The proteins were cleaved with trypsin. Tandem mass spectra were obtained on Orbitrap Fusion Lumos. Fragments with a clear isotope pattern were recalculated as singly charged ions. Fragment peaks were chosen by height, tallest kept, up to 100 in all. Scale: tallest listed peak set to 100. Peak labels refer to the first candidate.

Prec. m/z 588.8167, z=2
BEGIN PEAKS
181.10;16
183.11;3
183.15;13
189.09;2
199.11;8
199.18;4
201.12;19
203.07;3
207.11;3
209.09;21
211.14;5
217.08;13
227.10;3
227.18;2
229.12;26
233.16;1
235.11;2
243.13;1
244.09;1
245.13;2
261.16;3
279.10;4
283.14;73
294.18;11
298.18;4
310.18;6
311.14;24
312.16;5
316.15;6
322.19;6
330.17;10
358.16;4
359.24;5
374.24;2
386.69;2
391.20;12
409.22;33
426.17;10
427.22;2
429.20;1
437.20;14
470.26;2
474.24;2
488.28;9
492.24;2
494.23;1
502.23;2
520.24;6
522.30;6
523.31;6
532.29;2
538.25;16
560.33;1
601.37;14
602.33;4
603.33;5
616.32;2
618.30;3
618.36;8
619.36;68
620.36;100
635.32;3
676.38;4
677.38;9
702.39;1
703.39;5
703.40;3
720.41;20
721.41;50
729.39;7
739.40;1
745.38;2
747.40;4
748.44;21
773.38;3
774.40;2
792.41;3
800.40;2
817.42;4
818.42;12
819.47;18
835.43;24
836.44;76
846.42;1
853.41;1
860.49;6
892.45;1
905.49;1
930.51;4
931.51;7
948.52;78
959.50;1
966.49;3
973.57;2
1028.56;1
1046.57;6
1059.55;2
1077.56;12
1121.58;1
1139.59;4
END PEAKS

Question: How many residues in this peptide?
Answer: Its length is 10 residues.

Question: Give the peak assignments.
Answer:
* 201.12 = a(2)
* 229.12 = b(2)
* 330.17 = a(3)
* 358.16 = b(3)
* 359.24 = y(3)
* 429.20 = b(4)
* 488.28 = y(4)
* 601.37 = y(5)
* 748.44 = y(6)
* 819.47 = y(7)
* 930.51 = y(8)-H2O
* 948.52 = y(8)
* 1059.55 = y(9)-H2O
* 1077.56 = y(9)

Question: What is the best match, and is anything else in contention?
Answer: VEEAFLEALR
Confidence in the match: very high, 99%

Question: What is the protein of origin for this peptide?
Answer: Ty transcription activator TEC1 (TEC1, P18412), residues 136 to 145.